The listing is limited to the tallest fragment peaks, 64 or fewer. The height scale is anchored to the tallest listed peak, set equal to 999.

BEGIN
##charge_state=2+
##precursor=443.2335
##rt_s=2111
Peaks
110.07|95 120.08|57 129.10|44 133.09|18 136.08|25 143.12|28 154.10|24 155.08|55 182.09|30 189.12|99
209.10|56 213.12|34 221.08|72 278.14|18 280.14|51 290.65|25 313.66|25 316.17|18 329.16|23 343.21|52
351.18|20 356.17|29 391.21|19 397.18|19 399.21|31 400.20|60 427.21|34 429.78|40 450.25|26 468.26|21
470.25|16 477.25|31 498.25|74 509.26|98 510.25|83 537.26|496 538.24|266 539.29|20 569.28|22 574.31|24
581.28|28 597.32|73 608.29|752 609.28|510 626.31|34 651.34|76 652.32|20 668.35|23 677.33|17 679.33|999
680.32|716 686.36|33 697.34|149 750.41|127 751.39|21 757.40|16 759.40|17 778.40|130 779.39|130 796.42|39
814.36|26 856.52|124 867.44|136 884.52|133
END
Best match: QAFAHAAVA
Probability: 99%
Next best: none
Mass error: +2.3 ppm | Intensity explained: 74% | Cleavages seen: 8 of 8 | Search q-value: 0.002 | Source protein: Glutathione hydrolase 5 proenzyme (GGT5, P36269) | Measured neutral mass: 884.452 Da
Peak annotations:
mz,ion
189.12,y2
468.26,y5
539.29,y6
686.36,y7
757.40,y8
278.14,b5(2+)
626.31,b6
313.66,b6(2+)
697.34,b7
796.42,b8
182.09,b2-H2O
329.16,b3-H2O
400.20,b4-H2O
537.26,b5-H2O
538.24,b5-NH3
608.29,b6-H2O
609.28,b6-NH3
679.33,b7-H2O
680.32,b7-NH3
778.40,b8-H2O
779.39,b8-NH3
209.10,internal-AH
280.14,internal-AHA
351.18,internal-AHAA
356.17,internal-FAH
427.21,internal-AFAH
110.07,immonium H
120.08,immonium F

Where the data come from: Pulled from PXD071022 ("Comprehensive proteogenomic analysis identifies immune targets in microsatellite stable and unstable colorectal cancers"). The biological source of the sample is Homo sapiens. The sample: material: primary tumor tissue (colon); clinical group: colorectal adenocarcinoma; extract: HLA class I peptides (W6/32 immunoprecipitation). No protease step here; the peptides were measured undigested. The mass spectrometer used for acquisition was Orbitrap Ascend.